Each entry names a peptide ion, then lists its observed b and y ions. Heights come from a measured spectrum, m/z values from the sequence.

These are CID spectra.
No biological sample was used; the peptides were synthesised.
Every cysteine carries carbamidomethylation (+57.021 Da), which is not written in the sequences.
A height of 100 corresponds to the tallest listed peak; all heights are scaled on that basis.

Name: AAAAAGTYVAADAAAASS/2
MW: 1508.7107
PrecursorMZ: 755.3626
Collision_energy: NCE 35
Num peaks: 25
285.156 16 b4+
335.156 21 y4+
356.193 32 b5+
406.193 16 y5+
413.214 11 b6+
477.230 11 y6+
514.262 32 b7+
592.257 53 y7+
663.294 42 y8+
677.325 63 b8+
734.332 79 y9+
776.394 100 b9+
833.400 63 y10+
847.431 79 b10+
918.468 68 b11+
996.463 32 y11+
1033.495 37 b12+
1097.511 11 y12+
1104.532 26 b13+
1154.532 32 y13+
1175.569 47 b14+
1225.570 21 y14+
1246.606 53 b15+
1296.607 5 y15+
1317.643 58 b16+

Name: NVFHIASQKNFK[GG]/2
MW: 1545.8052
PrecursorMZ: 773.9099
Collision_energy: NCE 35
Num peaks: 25
261.156 24 y1+
361.187 7 b3+
385.203 2 b7++
408.224 29 y2+
498.246 33 b4+
513.280 1 b9++
522.267 15 y3+
525.291 3 y8++
570.301 3 b10++
593.820 39 y9++
611.330 60 b5+
643.836 13 b11++
650.362 22 y4+
667.354 56 y10++
682.367 39 b6+
716.888 59 y11++
865.453 46 y6+
897.458 15 b8+
936.490 100 y7+
1025.553 20 b9+
1049.574 45 y8+
1139.596 9 b10+
1186.633 20 y9+
1286.664 27 b11+
1333.701 6 y10+

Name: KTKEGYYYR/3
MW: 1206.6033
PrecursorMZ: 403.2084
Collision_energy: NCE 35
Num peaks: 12
175.119 4 y1+
230.150 5 b2+
251.126 4 y3++
332.658 4 y4++
338.182 16 y2+
354.190 2 b6++
489.738 12 y7++
501.246 23 y3+
540.261 100 y8++
664.309 2 y4+
721.330 5 y5+
850.373 7 y6+

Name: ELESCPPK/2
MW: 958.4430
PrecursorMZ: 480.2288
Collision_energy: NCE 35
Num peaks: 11
147.113 1 y1+
243.134 4 b2+
244.166 6 y2+
341.218 100 y3+
359.165 12 y6++
372.177 2 b3+
459.209 2 b4+
501.249 25 y4+
588.281 45 y5+
619.239 2 b5+
717.324 17 y6+

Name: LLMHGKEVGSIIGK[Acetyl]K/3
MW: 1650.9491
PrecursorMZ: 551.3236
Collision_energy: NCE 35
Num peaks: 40
187.624 1 y3++
227.175 16 b2+
244.166 5 y4++
248.141 2 b4++
276.652 2 b5++
300.708 6 y5++
317.218 12 y2+
340.699 14 b6++
344.224 3 y6++
358.216 5 b3+
372.734 4 y7++
374.240 45 y3+
405.221 22 b7++
422.269 9 y8++
454.755 32 b8++
483.265 27 b9++
487.324 100 y4+
495.275 24 b4+
526.781 26 b10++
579.348 22 y11++
583.324 52 b11++
600.408 24 y5+
639.866 28 b12++
647.878 62 y12++
668.376 12 b13++
680.391 17 b6+
687.440 29 y6+
713.398 74 y13++
744.461 58 y7+
753.429 47 b14++
769.940 16 y14++
809.434 6 b7+
843.530 9 y8+
908.502 10 b8+
965.524 5 b9+
972.572 7 y9+
1052.556 5 b10+
1100.667 1 y10+
1157.689 1 y11+
1165.640 2 b11+

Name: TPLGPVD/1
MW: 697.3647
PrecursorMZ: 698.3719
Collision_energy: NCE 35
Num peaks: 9
233.113 2 y2+
312.192 14 b3+
330.166 53 y3+
369.213 28 b4+
387.187 64 y4+
466.266 5 b5+
500.271 33 y5+
565.334 100 b6+
597.324 45 y6+

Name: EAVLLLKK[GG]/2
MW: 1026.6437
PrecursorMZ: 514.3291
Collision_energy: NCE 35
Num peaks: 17
201.087 13 b2+
261.156 20 y1+
300.155 20 b3+
364.755 3 y5++
384.255 2 b7++
389.251 42 y2+
413.239 17 b4+
414.289 10 y6++
449.808 3 y7++
502.335 100 y3+
526.324 15 b5+
615.419 67 y4+
639.408 18 b6+
728.503 53 y5+
767.503 13 b7+
827.571 14 y6+
898.608 1 y7+

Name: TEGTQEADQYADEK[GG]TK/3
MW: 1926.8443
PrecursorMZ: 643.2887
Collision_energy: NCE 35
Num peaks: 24
231.098 7 b2+
248.160 2 y2+
389.167 2 b4+
403.206 3 y6++
484.738 5 y7++
490.298 3 y3+
517.225 2 b5+
548.767 4 y8++
606.281 6 y9++
619.341 8 y4+
706.320 4 y11++
717.305 2 b7+
734.368 12 y5+
770.350 7 y12++
805.405 14 y6+
820.874 5 y13++
832.332 3 b8+
840.853 12 b14++
849.384 100 y14++
891.377 3 b15++
913.906 3 y15++
960.391 6 b9+
968.468 4 y7+
1123.454 2 b10+

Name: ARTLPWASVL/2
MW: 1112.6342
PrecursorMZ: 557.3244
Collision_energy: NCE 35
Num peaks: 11
231.170 6 y2+
318.202 3 y3+
398.727 3 b7++
442.277 27 b4+
491.777 100 b9++
539.330 6 b5+
672.372 15 y6+
725.409 6 b6+
796.446 18 b7+
883.478 21 b8+
982.547 12 b9+

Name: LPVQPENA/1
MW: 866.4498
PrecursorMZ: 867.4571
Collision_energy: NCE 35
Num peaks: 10
310.213 3 b3+
333.140 1 y3+
430.193 100 y4+
438.271 98 b4+
535.324 3 b5+
558.252 21 y5+
657.320 3 y6+
664.366 25 b6+
754.373 23 y7+
778.409 38 b7+